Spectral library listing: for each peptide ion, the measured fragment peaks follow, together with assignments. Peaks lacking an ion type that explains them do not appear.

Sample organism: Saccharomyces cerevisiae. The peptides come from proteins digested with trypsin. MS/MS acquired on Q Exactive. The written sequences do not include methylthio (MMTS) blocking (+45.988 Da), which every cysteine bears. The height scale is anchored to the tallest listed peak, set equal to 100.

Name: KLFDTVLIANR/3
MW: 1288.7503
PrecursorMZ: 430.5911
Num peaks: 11
120.081 45 Imm-F
158.092 7 y1-NH3
175.119 50 y1
244.128 16 b4-NH3(2+)
289.160 15 y2
360.198 75 y3
473.283 100 y4
504.281 7 b4
586.367 60 y5
605.328 22 b5
704.396 26 b6
Confidence: 0.99

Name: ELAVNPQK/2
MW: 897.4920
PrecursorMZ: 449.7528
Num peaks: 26
70.066 53 Imm-P
72.081 40 Imm-V
84.045 11 Imm-E-H2O
84.081 35 Imm-K-NH3
86.097 100 Imm-L/I
101.071 8 Imm-Q
102.055 11 a1
129.102 46 y1-H2O
130.086 18 y1-NH3
143.118 16 int AV-CO
147.113 37 y1
171.112 8 int AV
215.139 39 a2
225.123 10 b2-H2O
226.118 16 int PQ
243.133 9 b2
258.144 6 y2-NH3
296.161 6 b3-H2O
320.172 5 y6-NH3(2+)
340.160 4 int NPQ
372.223 41 y3
468.255 4 y4-H2O
469.241 6 y4-NH3
486.266 29 y4
585.333 13 y5
656.373 23 y6
Confidence: 0.99

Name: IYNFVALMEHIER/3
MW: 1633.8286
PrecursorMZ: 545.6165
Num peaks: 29
120.080 77 Imm-F
136.075 100 Imm-Y
143.117 4 int VA-CO
157.133 9 int AL-CO
171.113 4 int VA
175.118 20 y1
185.128 11 int AL
219.148 19 int FV-CO
234.122 41 int NF-CO
247.143 10 int FV
249.158 57 a2
262.117 25 int NF
277.154 11 b2
278.112 24 int YN
284.197 20 int VAL
304.161 8 y2
316.165 5 int ALM
361.186 18 int NFV
417.244 4 y3
425.180 4 int YNF
464.238 8 y7(2+)
499.757 9 y8(2+)
554.301 26 y4
683.345 23 y5
814.383 46 y6
927.470 39 y7
998.504 81 y8
1097.571 33 y9
1244.630 4 y10
Confidence: 0.99